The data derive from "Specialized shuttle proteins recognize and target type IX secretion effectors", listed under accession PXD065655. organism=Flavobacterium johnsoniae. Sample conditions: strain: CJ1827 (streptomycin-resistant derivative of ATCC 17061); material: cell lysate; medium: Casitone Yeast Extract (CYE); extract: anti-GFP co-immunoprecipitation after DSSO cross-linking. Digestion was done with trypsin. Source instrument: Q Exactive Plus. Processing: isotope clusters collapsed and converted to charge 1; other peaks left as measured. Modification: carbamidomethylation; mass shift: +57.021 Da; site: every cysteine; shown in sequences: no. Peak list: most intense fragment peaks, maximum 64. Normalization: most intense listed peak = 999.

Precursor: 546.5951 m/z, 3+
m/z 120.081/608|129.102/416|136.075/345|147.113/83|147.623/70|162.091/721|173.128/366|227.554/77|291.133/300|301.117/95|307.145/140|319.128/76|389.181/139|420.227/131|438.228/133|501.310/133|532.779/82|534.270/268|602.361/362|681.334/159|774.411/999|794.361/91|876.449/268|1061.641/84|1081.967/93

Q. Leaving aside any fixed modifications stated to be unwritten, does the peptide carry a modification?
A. Yes. Reportable: oxidation on M6.

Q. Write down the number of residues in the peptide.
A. Its length is 12 residues.

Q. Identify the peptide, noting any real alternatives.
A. {"IKFEEM(ox)YFNLCK": 0.99}

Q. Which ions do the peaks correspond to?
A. 120.081 = F immonium; 129.102 = y1-H2O; 136.075 = Y immonium; 147.113 = y1; 307.145 = y2; 389.181 = b6-NH3²⁺; 420.227 = y3; 534.270 = y4; 681.334 = y5; 794.361 = b6

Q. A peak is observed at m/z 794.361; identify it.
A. m/z 794.361 is b6: the first 6 residues (IKFEEM), charge 1+.

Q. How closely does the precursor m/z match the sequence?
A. The mass error is +0.3 ppm, as the calculated m/z is 546.5949.

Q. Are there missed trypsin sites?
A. The sequence shows 1: after K2.